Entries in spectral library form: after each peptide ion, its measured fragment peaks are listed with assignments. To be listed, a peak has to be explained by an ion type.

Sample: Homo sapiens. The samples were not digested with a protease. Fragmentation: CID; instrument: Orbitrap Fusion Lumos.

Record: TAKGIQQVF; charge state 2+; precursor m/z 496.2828
166.086 18 y1
265.154 5 y2
301.187 17 b3
364.208 18 b7++
393.214 5 y3
404.738 16 b8-H2O++
405.230 15 b8-NH3++
413.742 100 b8++
471.291 19 b5
521.270 15 y4
599.351 15 b6
727.410 47 b7
819.474 13 y7
826.478 60 b8
Estimated confidence: firm

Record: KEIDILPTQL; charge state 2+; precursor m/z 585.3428
230.114 2 int. TQ
242.150 1 y2-H2O
243.134 1 y2-NH3
260.161 1 y2
309.155 2 int. PTQ-H2O
327.166 5 int. PTQ
361.208 3 y3
371.228 3 b3
440.250 11 y4-H2O
458.261 85 y4
486.255 3 b4
510.790 9 b9-H2O++
519.795 16 b9++
553.336 4 y5-H2O
571.345 31 y5
599.340 58 b5
694.409 1 b6-H2O
712.424 100 b6
799.457 3 y7
910.528 6 b8
1038.580 4 b9
Estimated confidence: firm

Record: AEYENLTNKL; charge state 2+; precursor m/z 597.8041
286.176 100 y5-NH3++
344.193 73 int. TNK
357.212 50 y3-NH3
374.241 11 y3
457.277 13 y4-H2O
475.286 62 y4
493.194 30 b4
497.765 32 y8++
523.744 46 b9-NH3++
532.258 77 b9++
702.413 50 y6
703.292 50 b6-NH3
720.319 97 b6
831.464 12 y7
935.409 28 b8
994.521 95 y8
1063.506 53 b9
Estimated confidence: firm

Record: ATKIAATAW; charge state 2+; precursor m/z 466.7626
205.097 50 y1
276.133 25 y2
301.187 7 b3
357.213 4 int. IAAT
377.181 17 y3
414.270 9 b4
448.220 54 y4
485.307 51 b5
519.254 4 y5
556.344 38 b6
632.339 16 y6
657.392 20 b7
710.420 26 b8-H2O
728.430 100 b8
760.435 9 y7
Estimated confidence: firm

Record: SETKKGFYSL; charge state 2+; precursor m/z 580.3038
189.087 11 a2
217.082 17 b2
219.134 14 y2
318.129 9 b3
462.236 15 b8-H2O++
463.260 9 y8-H2O++
472.266 100 y8++
505.752 18 b9-H2O++
514.754 9 b9++
714.383 27 y6
778.408 15 b7
842.475 15 y7
941.473 27 b8
943.528 33 y8
Estimated confidence: firm